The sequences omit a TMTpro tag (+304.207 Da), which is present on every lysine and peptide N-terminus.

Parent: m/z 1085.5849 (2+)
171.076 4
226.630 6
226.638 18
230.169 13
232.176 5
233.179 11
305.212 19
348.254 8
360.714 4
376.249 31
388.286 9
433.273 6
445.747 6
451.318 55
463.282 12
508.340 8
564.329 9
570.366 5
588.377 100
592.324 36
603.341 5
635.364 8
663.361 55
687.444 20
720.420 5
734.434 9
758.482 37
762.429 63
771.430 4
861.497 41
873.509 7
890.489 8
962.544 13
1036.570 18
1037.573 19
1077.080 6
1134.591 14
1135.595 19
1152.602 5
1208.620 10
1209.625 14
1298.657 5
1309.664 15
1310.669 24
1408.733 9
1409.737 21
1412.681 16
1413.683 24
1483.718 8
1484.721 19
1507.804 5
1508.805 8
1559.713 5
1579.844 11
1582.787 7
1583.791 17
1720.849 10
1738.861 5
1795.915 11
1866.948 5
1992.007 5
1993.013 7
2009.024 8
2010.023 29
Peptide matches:
- ASEAVVTGDYDAVHK 0.99
Elemental formula: C83[13C]14H154N20[15N]4O31 | Calculated monoisotopic mass: 2169.1563 Da | Bonds covered: 13 of 14 | Species: Mus musculus | Stretches of unproven order: G8-D9
Fragment ions:
* 451.318 = y1 +K
* 588.377 = y2 +H
* 687.444 = y3 +V
* 758.482 = y4 +A
* 873.509 = y5 +D
* 1036.570 = y6 +Y
* 1208.620 = y8 +GD
* 1309.664 = y9 +T
* 1408.733 = y10 +V
* 1507.804 = y11 +V
* 376.249 = b1 +A
* 463.282 = b2 +S
* 592.324 = b3 +E
* 663.361 = b4 +A
* 762.429 = b5 +V
* 861.497 = b6 +V
* 962.544 = b7 +T
* 1134.591 = b9 +GD
* 1412.681 = b11 +YD
* 1483.718 = b12 +A
* 1582.787 = b13 +V
* 570.366 = y2-18
* 348.254 = a1
* 564.329 = a3
* 635.364 = a4
* 734.434 = a5
* 305.212 = cleaved tag
* 1037.573 = y6 isotope
* 1135.595 = b9 isotope
* 1209.625 = y8 isotope
* 1310.669 = y9 isotope
* 1413.683 = b11 isotope
* 1508.805 = y11 isotope

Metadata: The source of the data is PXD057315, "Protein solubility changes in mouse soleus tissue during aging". The sample analysed here came from Mus musculus. Experimental condition: run type: fraction series; material: soleus muscle; fraction: 54. Protein cleavage by trypsin. Data were collected with HCD fragmentation on Orbitrap Exploris 480.